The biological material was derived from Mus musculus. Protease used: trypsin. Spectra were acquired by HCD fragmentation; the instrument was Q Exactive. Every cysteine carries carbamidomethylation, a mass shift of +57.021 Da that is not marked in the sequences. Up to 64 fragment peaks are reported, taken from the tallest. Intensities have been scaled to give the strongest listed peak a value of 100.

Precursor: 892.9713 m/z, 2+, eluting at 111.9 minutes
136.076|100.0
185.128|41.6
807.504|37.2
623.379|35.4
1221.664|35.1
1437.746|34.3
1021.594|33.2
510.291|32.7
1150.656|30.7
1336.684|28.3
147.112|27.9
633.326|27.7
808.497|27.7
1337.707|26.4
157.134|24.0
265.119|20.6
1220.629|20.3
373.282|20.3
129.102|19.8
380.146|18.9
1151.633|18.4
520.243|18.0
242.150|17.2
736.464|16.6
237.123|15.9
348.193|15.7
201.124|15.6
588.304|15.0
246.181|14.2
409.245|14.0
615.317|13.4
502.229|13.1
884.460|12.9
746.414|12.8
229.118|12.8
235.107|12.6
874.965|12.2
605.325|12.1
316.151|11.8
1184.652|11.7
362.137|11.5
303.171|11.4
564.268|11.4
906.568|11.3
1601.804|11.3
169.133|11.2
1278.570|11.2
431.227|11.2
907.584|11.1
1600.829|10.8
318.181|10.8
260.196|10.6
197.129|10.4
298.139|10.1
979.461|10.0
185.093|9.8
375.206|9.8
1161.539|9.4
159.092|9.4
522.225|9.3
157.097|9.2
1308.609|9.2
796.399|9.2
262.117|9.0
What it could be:
1. IAYTDAEDVAILTYVK (prob. 0.99)
Elemental formula: C82H129N17O27 | Calculated monoisotopic mass: 1783.9244 Da | Matched intensity: 58% | Bond coverage: 14 of 15 | Precursor neutral mass: 1783.928 Da | Residues whose order the peaks leave open: I1-A2
Fragment assignments:
147.112: y1
246.181: y2
409.245: y3
510.291: y4
623.379: y5
736.464: y6
807.504: y7
906.568: y8
1021.594: y9
1150.656: y10
1221.664: y11
1336.684: y12
1437.746: y13
1600.829: y14
185.128: b2
348.193: b3
564.268: b5
129.102: y1-H2O
431.227: b4-H2O
157.134: a2
884.460: prec-NH3²⁺
235.107: internal-AY
237.123: internal-YT-CO
265.119: internal-YT
362.137: internal-YTD-H2O
380.146: internal-YTD
136.076: imm(Y)